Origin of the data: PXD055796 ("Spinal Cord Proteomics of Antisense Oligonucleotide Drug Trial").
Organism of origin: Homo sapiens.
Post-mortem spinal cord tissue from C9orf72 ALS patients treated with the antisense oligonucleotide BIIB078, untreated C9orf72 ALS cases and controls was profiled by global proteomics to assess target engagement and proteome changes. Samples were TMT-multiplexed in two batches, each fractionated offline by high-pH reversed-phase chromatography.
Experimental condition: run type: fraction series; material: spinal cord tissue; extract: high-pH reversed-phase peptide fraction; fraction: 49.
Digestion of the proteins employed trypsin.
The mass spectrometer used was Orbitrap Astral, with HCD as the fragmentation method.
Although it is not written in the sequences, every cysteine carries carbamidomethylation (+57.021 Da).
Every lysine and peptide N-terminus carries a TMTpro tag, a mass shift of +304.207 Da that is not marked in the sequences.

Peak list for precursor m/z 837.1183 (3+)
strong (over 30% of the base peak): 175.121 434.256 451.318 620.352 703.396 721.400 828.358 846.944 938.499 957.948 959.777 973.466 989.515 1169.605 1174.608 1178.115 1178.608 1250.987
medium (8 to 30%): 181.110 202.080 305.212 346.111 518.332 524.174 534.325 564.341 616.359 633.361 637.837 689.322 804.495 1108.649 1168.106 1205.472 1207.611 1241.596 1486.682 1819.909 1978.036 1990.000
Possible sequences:
  EVTSPPPEEDRFQELK | 0.90
Mods: only the fixed ones | Molecular formula: C99[13C]14H179N23[15N]4O36 | Calculated monoisotopic mass: 2508.3357 Da | Precursor error: -1.1 ppm | Matched intensity: 32% | From protein: BLOC-2 complex member HPS5 (HPS5, Q9UPZ3) | Location: 599-614 | Stretches of unproven order: V2-T3, P5-E9, D10-E14
Ions assigned: whole tag at 305.21; b1 at 434.26; y1 at 451.32; b3-H2O at 616.36; y7^2+ at 620.35; b4-H2O at 703.40; b4 at 721.40; y13^2+ at 938.50; b14^2+ at 973.47